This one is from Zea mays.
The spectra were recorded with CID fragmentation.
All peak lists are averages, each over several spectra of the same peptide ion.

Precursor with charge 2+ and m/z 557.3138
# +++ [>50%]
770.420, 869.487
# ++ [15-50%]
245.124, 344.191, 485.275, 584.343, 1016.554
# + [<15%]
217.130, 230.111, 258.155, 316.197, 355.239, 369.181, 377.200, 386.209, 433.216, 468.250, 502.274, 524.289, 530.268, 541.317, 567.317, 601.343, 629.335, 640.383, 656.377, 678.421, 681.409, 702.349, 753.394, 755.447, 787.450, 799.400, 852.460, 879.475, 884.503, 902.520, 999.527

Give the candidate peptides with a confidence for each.
PFVWVVRPN
Estimated probability: 99%

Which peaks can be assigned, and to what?
230.111 -> y2; 386.209 -> y3; 485.275 -> y4; 584.343 -> y5; 770.420 -> y6; 869.487 -> y7; 1016.554 -> y8; 245.124 -> b2; 344.191 -> b3; 530.268 -> b4; 629.335 -> b5; 884.503 -> b7; 369.181 -> y3-NH3; 468.250 -> y4-NH3; 567.317 -> y5-NH3; 753.394 -> y6-NH3; 377.200 -> y6-NH3^2+; 852.460 -> y7-NH3; 999.527 -> y8-NH3; 217.130 -> a2; 316.197 -> a3; 502.274 -> a4; 601.343 -> a5; 355.239 -> internal VVR; 433.216 -> internal FVW; 541.317 -> internal WVVR